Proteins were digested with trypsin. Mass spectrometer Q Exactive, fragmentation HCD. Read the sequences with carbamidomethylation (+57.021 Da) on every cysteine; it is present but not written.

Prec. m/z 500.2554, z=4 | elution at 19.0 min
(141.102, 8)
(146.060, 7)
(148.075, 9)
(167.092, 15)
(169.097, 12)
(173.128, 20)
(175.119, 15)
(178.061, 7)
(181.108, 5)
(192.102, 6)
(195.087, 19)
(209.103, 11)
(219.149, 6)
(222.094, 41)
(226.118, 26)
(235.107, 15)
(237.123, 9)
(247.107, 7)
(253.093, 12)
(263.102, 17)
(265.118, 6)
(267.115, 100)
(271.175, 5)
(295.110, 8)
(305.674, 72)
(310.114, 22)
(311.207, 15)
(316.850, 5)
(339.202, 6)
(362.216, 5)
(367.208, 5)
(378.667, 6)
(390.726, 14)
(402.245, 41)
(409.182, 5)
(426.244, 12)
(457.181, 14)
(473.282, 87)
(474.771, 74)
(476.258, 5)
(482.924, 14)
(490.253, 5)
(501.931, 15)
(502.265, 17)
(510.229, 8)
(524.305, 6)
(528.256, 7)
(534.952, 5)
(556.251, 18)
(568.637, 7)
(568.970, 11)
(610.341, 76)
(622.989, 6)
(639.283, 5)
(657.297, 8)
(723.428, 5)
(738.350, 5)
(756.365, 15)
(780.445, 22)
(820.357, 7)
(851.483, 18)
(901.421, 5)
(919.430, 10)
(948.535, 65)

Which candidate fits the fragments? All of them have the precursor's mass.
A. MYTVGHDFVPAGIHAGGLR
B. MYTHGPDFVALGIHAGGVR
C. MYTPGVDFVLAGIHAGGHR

Choose A, MYTVGHDFVPAGIHAGGLR.

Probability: 0.99
Assigned peaks: 175.119 y1 | 402.245 y4 | 473.282 y5 | 610.341 y6 | 305.674 y6^2 | 723.428 y7 | 362.216 y7^2 | 780.445 y8 | 390.726 y8^2 | 851.483 y9 | 426.244 y9^2 | 948.535 y10 | 474.771 y10^2 | 316.850 y10^3 | 524.305 y11^2 | 482.924 y14^3 | 501.931 y15^3 | 534.952 y16^3 | 568.637 y17^3 | 622.989 y18^3 | 295.110 b2 | 271.175 y2-17 | 267.115 a2 | 141.102 PA-28 internal | 167.092 GH-28 internal | 169.097 PA internal | 181.108 HA-28 internal | 195.087 GH internal | 209.103 HA internal | 226.118 PAG internal | 235.107 DF-28 internal | 237.123 YT-28 internal | 247.107 YT-18 internal | 253.093 HD internal | 263.102 DF internal | 265.118 YT internal | 310.114 GHD internal | 339.202 PAGI internal | 409.182 VGHD internal | 457.181 GHDF internal | 476.258 PAGIH internal | 502.265 y15^3+i | 568.970 y17^3+i